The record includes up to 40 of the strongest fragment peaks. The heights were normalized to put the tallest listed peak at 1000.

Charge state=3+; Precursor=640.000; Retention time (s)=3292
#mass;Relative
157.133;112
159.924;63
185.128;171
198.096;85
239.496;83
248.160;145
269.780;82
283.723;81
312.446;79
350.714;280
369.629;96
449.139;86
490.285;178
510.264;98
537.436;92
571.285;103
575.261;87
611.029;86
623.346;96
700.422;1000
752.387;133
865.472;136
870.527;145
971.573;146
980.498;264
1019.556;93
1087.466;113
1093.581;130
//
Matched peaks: 248.160: y2, 350.714: y6^2, 490.285: y4, 700.422: y6, 870.527: y8, 971.573: y9, 1087.466: b12-H2O
Putative IDs:
1. LSDELGGGSMTGLPIIETK (prob. 90%)
Mods: none
Theoretical neutral mass: 1916.9765 Da
Bond coverage: 5 of 18
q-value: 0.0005
Protein match: ATP synthase subunit alpha (atpA, A0R202)
Species: Mycolicibacterium smegmatis
Measured neutral mass: 1916.978 Da
Order taken from the database: L1-M10, G12-L13, P14-I15, I16-E17, T18-K19
Probable second peptide in the scan: LALDLEIATYR, charge 2, m/z 639.36; its peaks: 185.128: b2, 510.264: y4, 623.346: y5, 752.387: y6, 865.472: y7, 980.498: y8, 1093.581: y9

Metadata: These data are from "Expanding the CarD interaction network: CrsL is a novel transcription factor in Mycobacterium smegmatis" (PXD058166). Organism(s): Mycolicibacterium smegmatis. Proteins were cut into peptides with trypsin. Mass spectrometer: Orbitrap Fusion Lumos. Fragmentation method: HCD.